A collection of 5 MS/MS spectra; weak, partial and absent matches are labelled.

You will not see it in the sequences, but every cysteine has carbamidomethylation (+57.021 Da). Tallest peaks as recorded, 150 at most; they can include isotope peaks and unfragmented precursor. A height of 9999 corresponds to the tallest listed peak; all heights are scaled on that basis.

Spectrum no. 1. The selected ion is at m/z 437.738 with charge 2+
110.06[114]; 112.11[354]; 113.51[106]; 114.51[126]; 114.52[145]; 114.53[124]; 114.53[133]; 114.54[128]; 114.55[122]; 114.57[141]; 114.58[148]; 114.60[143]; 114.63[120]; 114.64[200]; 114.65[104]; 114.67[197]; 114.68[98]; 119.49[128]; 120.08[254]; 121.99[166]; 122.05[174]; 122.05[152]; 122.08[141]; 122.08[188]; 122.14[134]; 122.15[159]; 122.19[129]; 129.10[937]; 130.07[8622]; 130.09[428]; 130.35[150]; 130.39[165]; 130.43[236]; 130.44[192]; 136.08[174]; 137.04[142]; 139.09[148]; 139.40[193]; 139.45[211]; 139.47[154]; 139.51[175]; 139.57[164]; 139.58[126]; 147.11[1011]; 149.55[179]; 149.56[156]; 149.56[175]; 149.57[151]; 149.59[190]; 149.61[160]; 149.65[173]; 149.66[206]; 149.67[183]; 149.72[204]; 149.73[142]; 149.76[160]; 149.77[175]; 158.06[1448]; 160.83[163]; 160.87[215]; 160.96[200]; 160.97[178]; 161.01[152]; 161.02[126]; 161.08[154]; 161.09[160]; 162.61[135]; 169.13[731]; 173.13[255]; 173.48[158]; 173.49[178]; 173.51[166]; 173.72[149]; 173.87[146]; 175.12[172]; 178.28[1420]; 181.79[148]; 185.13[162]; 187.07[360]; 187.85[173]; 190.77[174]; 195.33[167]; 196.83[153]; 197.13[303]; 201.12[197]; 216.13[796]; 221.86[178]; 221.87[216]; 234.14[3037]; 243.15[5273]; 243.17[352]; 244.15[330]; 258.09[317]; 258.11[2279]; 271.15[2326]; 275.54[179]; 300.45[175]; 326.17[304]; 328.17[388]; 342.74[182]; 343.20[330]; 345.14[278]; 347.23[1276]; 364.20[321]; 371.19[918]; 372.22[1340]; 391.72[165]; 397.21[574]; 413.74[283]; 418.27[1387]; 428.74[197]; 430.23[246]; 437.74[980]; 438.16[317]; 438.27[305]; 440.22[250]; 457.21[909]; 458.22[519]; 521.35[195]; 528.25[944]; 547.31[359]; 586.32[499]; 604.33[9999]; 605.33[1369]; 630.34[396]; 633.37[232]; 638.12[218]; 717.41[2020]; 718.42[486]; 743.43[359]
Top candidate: [Delta:H(2)C(2)]-MLGEALSK, probability 0.85 or none of these, probability 0.15
Cleavages seen: 7 of 7; Protein's organism: Homo sapiens; Order not fixed by the main ion series: none
What each peak is:
147.11	y1
234.14	y2
347.23	y3
418.27	y4
547.31	y5
604.33	y6
717.41	y7
158.06	b1
271.15	b2
328.17	b3
457.21	b4
528.25	b5
129.10	y1-18
130.09	y1-17
216.13	y2-18
201.12	y4-17^2
586.32	y6-18
130.07	a1
243.15	a2
428.74	precursor-18^2
437.74	precursor^2
185.13	int(AL)
187.07	int(GE)
258.11	int(GEA)
371.19	int(LGEA)
244.15	a2 isotope
605.33	y6 isotope
718.42	y7 isotope

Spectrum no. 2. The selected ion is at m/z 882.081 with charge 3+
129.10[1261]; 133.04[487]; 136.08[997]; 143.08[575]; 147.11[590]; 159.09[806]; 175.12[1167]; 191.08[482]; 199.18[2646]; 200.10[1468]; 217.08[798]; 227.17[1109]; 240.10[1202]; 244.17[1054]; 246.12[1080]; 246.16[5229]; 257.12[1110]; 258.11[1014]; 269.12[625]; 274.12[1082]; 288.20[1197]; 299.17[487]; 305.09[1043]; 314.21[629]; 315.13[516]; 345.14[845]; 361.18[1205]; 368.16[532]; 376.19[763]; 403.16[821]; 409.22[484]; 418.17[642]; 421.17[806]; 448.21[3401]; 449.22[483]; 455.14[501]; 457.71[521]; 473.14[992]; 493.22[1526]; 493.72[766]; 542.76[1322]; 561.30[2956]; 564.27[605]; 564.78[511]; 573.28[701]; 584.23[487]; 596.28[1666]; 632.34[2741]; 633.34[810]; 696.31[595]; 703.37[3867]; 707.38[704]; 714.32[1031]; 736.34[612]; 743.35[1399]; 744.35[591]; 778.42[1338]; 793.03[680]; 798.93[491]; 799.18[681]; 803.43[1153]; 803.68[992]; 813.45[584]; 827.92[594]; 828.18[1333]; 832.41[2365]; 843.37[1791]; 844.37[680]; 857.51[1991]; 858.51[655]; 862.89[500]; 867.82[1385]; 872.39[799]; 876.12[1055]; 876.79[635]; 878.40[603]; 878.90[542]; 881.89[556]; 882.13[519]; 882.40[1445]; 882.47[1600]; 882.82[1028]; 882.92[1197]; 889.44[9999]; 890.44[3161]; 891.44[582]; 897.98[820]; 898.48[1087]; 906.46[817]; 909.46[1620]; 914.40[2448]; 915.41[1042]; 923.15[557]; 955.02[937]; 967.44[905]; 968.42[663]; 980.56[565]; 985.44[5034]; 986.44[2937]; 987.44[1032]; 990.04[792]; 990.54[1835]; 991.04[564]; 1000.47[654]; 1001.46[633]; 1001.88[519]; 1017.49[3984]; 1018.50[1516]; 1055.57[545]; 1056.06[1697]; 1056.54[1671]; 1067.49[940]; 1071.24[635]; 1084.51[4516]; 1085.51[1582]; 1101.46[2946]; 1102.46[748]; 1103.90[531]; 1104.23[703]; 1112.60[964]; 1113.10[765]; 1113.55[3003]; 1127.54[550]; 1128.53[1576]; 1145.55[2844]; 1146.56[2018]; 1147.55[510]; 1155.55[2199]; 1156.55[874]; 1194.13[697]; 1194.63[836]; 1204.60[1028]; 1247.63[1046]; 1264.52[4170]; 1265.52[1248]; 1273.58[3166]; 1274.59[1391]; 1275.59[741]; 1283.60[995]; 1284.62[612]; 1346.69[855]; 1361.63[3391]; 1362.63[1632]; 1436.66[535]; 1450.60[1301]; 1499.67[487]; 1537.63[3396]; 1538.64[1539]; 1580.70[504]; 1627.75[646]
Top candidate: CQN[Ammonia-loss]SKLEAAVAQSEQQGEAALSDAR, probability 0.45 or CQ[Ammonia-loss]NSKLEAAVAQSEQQGEAALSDAR, probability 0.25 or none of these, probability 0.30
The fragments leave the site open.
What each peak is (first sequence):
175.12	y1
246.16	y2
361.18	y3
448.21	y4
561.30	y5
632.34	y6
703.37	y7
832.41	y8
889.44	y9
1017.49	y10
1145.55	y11
573.28	y11^2
1361.63	y13
473.14	b4
714.32	b6
843.37	b7
914.40	b8
457.71	b8^2
985.44	b9
493.22	b9^2
1084.51	b10
542.76	b10^2
1155.55	b11
1283.60	b12
1499.67	b14
878.40	b16^2
1000.47	y10-17
1127.54	y11-18
1128.53	y11-17
564.27	y11-18^2
736.34	y14-18^2
455.14	b4-18
696.31	b6-18
967.44	b9-18
968.42	b9-17
133.04	a1
143.08	int(AA)
200.10	int(AQ)
217.08	int(SE)
240.10	int(EQ-18)
257.12	int(QQ)
258.11	int(EQ)
299.17	int(VAQ)
315.13	int(QGE)
345.14	int(QSE)
449.22	y4 isotope
493.72	b9^2 isotope
564.78	y11-18^2 isotope
633.34	y6 isotope
844.37	b7 isotope
878.90	b16^2 isotope
890.44	y9 isotope
891.44	y9 2nd isotope
915.41	b8 isotope
986.44	b9 isotope
987.44	b9 2nd isotope
1018.50	y10 isotope
1085.51	b10 isotope
1146.56	y11 isotope
1147.55	y11 2nd isotope
1156.55	b11 isotope
1362.63	y13 isotope

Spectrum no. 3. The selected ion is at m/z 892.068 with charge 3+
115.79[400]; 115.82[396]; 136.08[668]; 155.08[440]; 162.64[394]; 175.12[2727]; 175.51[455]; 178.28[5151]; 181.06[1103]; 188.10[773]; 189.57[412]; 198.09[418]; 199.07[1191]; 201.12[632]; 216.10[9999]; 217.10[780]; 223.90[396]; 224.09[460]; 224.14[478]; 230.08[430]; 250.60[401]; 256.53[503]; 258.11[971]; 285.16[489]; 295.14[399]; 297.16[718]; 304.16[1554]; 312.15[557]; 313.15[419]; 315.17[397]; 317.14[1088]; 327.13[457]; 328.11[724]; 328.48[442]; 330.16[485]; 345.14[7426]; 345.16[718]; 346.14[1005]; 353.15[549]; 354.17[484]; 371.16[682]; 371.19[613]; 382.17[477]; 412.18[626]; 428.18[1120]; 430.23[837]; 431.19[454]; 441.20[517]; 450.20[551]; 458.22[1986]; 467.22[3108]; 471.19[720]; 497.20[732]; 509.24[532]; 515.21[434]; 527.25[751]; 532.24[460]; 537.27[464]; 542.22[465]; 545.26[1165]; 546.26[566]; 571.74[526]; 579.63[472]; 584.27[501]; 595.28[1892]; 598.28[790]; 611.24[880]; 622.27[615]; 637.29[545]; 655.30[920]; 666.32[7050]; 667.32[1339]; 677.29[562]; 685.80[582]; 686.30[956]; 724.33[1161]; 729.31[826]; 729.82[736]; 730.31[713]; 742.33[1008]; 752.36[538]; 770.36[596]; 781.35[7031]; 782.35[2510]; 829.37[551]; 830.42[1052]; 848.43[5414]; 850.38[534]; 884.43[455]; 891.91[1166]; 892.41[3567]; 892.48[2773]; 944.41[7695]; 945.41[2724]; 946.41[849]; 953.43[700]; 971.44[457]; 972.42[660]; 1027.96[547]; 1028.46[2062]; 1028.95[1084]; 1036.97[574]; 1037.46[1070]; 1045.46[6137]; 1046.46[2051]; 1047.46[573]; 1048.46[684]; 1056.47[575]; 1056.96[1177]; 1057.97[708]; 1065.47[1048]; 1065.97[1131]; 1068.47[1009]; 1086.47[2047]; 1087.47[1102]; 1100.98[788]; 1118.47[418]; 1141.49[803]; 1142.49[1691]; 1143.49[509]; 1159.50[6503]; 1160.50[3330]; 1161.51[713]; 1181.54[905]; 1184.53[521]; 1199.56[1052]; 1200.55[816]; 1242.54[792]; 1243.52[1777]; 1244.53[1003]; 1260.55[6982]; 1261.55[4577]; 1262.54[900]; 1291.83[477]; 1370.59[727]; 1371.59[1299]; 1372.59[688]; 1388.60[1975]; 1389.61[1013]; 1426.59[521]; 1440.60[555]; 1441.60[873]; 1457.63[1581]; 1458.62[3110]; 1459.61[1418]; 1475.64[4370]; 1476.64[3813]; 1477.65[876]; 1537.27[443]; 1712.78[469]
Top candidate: SQELSGPASN[Deamidated]GGISQTNTYDAQYER, probability 0.55 or none of these, probability 0.45
What each peak is:
175.12	y1
304.16	y2
467.22	y3
595.28	y4
666.32	y5
781.35	y6
944.41	y7
1045.46	y8
1159.50	y9
1260.55	y10
1388.60	y11
1475.64	y12
1036.97	y19^2
1065.47	y20^2
216.10	b2
345.14	b3
458.22	b4
545.26	b5
770.36	b8
972.42	b10
1086.47	b12
1199.56	b13
450.20	y3-17
382.17	y6-18^2
1141.49	y9-18
571.74	y9-17^2
1242.54	y10-18
1243.52	y10-17
622.27	y10-17^2
1370.59	y11-18
1371.59	y11-17
685.80	y11-18^2
1457.63	y12-18
1458.62	y12-17
729.31	y12-18^2
1027.96	y19-18^2
1028.46	y19-17^2
1056.47	y20-18^2
1056.96	y20-17^2
198.09	b2-18
199.07	b2-17
327.13	b3-18
328.11	b3-17
441.20	b4-17
527.25	b5-18
584.27	b6-18
752.36	b8-18
1068.47	b12-18
1181.54	b13-18
1712.78	b18-18
188.10	a2
317.14	a3
430.23	a4
155.08	int(GP)
201.12	int(LS)
230.08	int(N[Deamidated]GG)
258.11	int(QE)
312.15	int(ELS-18)
313.15	int(SGPA)
315.17	int(GGIS)
330.16	int(ELS)
371.16	int(PASN[Deamidated])
371.19	int(QEL)
428.18	int(PASN[Deamidated]G)
431.19	int(SQTN)
136.08	imm(Y)
217.10	b2 isotope
346.14	b3 isotope
546.26	b5 isotope
667.32	y5 isotope
686.30	y11-18^2 isotope
729.82	y12-18^2 isotope
730.31	y12-18^2 2nd isotope
782.35	y6 isotope
945.41	y7 isotope
946.41	y7 2nd isotope
1028.95	y19-17^2 isotope
1046.46	y8 isotope
1047.46	y8 2nd isotope
1048.46	y8 3rd isotope
1065.97	y20^2 isotope
1087.47	b12 isotope
1160.50	y9 isotope
1161.51	y9 2nd isotope
1244.53	y10-17 isotope
1261.55	y10 isotope
1262.54	y10 2nd isotope
1372.59	y11-17 isotope
1389.61	y11 isotope
1476.64	y12 isotope
1477.65	y12 2nd isotope

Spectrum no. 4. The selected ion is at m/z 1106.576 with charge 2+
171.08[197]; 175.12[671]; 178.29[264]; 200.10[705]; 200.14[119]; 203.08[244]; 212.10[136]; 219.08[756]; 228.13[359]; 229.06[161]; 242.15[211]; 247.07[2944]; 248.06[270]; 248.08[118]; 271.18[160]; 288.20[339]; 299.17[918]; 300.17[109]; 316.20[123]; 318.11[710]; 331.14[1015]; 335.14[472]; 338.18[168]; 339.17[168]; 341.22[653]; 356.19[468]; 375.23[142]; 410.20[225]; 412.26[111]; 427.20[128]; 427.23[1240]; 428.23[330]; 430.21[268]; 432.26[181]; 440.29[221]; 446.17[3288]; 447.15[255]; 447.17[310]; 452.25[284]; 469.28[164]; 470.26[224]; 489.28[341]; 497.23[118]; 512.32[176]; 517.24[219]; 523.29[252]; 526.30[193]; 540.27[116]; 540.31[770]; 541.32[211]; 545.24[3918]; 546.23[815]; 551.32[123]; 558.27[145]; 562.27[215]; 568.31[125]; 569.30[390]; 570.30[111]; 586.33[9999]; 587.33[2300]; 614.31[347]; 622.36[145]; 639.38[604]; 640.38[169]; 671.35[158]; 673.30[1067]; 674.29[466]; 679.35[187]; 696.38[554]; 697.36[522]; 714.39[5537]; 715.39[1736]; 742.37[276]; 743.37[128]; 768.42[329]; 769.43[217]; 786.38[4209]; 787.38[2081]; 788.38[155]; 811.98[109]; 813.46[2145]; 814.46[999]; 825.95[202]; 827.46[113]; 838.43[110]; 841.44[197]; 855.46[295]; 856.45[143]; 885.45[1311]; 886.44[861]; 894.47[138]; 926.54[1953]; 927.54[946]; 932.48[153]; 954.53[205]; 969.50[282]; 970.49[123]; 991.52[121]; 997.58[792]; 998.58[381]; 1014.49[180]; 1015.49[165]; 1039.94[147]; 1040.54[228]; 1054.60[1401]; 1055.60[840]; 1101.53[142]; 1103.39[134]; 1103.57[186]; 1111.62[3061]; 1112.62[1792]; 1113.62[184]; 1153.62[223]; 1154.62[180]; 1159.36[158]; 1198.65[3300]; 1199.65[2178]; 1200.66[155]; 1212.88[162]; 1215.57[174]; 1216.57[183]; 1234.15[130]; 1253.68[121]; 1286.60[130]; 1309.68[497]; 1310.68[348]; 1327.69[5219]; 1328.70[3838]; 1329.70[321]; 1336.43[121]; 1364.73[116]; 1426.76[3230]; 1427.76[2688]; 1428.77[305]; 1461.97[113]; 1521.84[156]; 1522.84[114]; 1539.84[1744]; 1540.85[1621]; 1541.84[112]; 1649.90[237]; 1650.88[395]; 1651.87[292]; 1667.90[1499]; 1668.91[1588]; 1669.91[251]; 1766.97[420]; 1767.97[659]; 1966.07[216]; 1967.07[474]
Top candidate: no peptide assigned

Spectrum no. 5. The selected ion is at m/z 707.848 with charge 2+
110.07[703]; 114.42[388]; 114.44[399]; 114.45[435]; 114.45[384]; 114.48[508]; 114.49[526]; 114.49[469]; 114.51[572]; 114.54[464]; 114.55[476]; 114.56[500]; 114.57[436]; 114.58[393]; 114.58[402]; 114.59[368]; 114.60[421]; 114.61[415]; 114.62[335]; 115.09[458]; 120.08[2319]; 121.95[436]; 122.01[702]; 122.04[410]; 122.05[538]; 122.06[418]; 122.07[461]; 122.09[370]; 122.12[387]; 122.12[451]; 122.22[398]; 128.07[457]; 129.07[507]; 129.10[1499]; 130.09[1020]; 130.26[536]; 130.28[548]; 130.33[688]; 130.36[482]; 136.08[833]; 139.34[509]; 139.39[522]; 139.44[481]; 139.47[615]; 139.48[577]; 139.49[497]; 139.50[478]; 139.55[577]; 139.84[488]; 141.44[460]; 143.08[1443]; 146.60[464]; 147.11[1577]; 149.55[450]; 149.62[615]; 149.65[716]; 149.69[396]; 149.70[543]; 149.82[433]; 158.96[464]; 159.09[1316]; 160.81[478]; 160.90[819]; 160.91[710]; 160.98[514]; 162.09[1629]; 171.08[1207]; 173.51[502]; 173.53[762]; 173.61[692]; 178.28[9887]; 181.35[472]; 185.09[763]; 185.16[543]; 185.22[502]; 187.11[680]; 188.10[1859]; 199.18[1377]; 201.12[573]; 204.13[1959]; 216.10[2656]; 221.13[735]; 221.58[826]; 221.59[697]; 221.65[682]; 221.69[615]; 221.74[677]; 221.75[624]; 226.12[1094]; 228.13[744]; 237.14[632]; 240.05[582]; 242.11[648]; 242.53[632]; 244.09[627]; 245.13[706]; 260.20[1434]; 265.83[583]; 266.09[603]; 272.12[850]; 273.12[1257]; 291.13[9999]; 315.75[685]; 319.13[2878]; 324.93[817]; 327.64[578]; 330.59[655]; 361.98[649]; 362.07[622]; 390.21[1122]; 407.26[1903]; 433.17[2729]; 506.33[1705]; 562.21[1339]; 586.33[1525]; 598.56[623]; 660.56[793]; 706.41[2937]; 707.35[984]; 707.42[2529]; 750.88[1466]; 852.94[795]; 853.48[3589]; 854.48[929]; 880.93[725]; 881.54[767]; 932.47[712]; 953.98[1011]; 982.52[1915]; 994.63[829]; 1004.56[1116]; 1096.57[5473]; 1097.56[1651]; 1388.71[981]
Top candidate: [Delta:H(2)C(2)]-EYNEFAEVFLK, probability 0.90
Cleavages seen: 7 of 10; Protein's organism: Homo sapiens; Order not fixed by the main ion series: E1-Y2, F5-E7
What each peak is:
147.11	y1
260.20	y2
407.26	y3
506.33	y4
853.48	y7
982.52	y8
1096.57	y9
319.13	b2
433.17	b3
562.21	b4
129.10	y1-18
130.09	y1-17
128.07	a1
291.13	a2
120.08	imm(F)
136.08	imm(Y)
854.48	y7 isotope
1097.56	y9 isotope

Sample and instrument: The sample was obtained from Homo sapiens. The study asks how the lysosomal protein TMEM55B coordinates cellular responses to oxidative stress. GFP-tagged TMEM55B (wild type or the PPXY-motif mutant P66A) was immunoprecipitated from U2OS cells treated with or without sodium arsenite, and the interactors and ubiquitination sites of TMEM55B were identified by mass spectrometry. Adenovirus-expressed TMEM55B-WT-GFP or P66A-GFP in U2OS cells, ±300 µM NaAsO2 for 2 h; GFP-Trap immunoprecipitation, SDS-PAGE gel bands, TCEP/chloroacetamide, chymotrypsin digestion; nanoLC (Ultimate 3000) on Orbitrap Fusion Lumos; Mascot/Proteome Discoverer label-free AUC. Sample details: strain: U2OS; material: cells; genotype: overexpression of TMEM55B-GFP; extract: GFP immunoprecipitation, gel bands. Run on Orbitrap Fusion Lumos, fragmented with HCD.